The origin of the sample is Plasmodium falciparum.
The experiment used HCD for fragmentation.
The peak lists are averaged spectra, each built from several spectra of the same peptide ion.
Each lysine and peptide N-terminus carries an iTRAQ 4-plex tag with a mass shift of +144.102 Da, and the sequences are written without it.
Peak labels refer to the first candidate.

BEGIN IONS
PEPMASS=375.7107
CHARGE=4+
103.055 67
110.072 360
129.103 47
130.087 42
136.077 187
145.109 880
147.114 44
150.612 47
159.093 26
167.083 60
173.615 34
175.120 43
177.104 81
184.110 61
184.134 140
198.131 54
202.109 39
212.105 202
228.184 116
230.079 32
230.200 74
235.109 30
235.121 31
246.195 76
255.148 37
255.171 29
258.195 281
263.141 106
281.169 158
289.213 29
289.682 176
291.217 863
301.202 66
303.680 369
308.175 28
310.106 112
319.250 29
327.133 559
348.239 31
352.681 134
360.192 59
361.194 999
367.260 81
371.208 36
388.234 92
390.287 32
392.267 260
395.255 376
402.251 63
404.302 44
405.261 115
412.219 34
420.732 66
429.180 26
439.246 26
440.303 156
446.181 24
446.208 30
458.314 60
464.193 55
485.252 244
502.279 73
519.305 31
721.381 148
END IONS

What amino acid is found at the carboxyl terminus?
Lysine, symbol K.

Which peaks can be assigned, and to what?
361.194 [b5²⁺], 145.109 [cleaved tag], 291.217 [y1], 327.133 [int. PND], 395.255 [b2], 303.680 [b4²⁺], 110.072 [imm. H], 258.195 [b1], 212.105 [int. PN], 721.381 [b5], 352.681 [b5-NH3²⁺], 405.261 [y2], 388.234 [y2-NH3], 367.260 [a2], 230.200 [a1], 502.279 [y3-NH3], 184.110 [int. PN-CO], 464.193 [int. HPND], 198.131 [b2²⁺], 371.208 [p-H2O⁴⁺], 230.079 [int. ND], 519.305 [y3], 235.121 [int. HP]

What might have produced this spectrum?
IHPNDFLNNK
Est. probability: 99%

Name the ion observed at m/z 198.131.
At m/z 198.131: b2²⁺, corresponding to the first 2 residues (IH), charge 2+.

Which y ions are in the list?
y1, y2 and y3.

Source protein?
High molecular weight rhoptry protein 2 (RhopH2, C0H571), residues 1159 to 1168.